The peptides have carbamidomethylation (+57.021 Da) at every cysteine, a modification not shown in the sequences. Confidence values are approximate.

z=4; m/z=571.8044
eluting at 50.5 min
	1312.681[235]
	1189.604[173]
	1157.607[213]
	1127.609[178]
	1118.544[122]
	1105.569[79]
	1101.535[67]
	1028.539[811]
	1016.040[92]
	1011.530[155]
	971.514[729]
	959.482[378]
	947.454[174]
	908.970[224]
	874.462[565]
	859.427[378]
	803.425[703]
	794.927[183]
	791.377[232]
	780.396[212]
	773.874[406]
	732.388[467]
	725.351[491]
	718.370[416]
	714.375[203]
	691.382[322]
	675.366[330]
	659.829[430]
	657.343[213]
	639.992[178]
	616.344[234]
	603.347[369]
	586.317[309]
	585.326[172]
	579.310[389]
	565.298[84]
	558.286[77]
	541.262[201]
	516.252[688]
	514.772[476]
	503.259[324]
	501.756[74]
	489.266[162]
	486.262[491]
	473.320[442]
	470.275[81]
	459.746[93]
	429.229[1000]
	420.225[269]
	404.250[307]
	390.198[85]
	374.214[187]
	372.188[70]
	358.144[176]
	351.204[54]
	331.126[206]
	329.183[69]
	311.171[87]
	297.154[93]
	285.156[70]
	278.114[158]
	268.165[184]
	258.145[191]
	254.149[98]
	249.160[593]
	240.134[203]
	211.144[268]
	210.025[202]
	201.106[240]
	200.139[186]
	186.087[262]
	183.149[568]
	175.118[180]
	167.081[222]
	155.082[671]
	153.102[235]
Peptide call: VGPLTNDFKGQVGPAAEQAKEK
Assignment confidence: 0.99
Elemental formula: C100H162N28O33
Calculated monoisotopic mass: 2283.1859 Da
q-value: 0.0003
Protein match: Apolipoprotein A-I (APOA1, B5XBH3)
Location: 227-248
Order taken from the database: V1-P3, N6-K9, G10-Q11, Q18-A19, K20-K22
Identified fragments: 429.229 is y8-NH3^2, 1028.539 is y10, 971.514 is y9, 803.425 is y7, 155.082 is internal GP, 183.149 is internal PL-CO, 874.462 is y8, 486.262 is y9^2, 514.772 is y10^2, 732.388 is y6, 579.310 is b11^2, 959.482 is y18^2, 603.347 is y5, 586.317 is y5-NH3, 404.250 is y3, 211.144 is internal PL, 186.087 is internal GQ, 1312.681 is y13, 908.970 is y17^2, 657.343 is b13^2, 1157.607 is b11, 331.126 is internal TND, 714.375 is y6-H2O, 240.134 is internal PAA, 541.262 is internal PLTND, 258.145 is y2-H2O, 200.139 is internal AK, 268.165 is internal GPL, 1127.609 is y11, 639.992 is y18^3, 585.326 is y5-H2O, 1011.530 is b10-H2O, 254.149 is b3, 297.154 is internal GPAA, 1016.040 is y19^2, 311.171 is internal LTN-H2O, 565.298 is b6-NH3, 285.156 is internal GQV, 329.183 is internal LTN

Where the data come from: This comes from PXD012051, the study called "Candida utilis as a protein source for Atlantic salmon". Species: Salmo salar. The sample: material: blood plasma. Protein digestion was performed with trypsin. Instrument used: Q Exactive.